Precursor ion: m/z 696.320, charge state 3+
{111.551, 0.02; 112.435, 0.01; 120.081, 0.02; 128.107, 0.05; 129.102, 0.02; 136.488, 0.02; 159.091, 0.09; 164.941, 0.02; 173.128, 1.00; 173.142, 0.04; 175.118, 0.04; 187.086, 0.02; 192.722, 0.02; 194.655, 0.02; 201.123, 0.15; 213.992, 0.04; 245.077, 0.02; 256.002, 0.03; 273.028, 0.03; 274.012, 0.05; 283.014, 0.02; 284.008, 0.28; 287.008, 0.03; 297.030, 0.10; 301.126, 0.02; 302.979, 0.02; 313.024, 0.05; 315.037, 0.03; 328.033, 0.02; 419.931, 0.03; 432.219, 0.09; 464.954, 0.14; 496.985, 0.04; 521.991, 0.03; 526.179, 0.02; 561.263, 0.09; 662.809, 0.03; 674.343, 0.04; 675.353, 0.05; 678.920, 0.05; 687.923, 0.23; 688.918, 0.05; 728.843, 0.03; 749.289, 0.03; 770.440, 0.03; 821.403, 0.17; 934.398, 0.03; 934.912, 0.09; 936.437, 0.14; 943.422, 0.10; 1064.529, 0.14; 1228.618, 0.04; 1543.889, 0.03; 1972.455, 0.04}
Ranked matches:
  SIEDWNNYKDFLEQER picked at isotope +1, 90%
PTMs: none | Chemical formula: C92H132N24O32 | Explained intensity: 56% | Cleavages seen: 8 of 15 | Measured neutral mass: 2085.938 Da (M+1 peak) | Stretches of unproven order: S1-I2, E3-Y8, Q14-E15
What each peak is: [(173.128, "a2"), (821.403, "y6"), (201.123, "b2"), (1064.529, "y8"), (936.437, "y7"), (943.422, "y14(2+)"), (934.912, "y14-NH3(2+)"), (159.091, "immonium W"), (561.263, "y4"), (432.219, "y3"), (675.353, "y5 13C"), (674.343, "y5"), (175.118, "y1"), (662.809, "y10-NH3(2+)"), (301.126, "internal WN"), (245.077, "internal ED"), (120.081, "immonium F")]

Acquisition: The sample material stems from Homo sapiens. Digest: trypsin. Method used for fragmentation: HCD.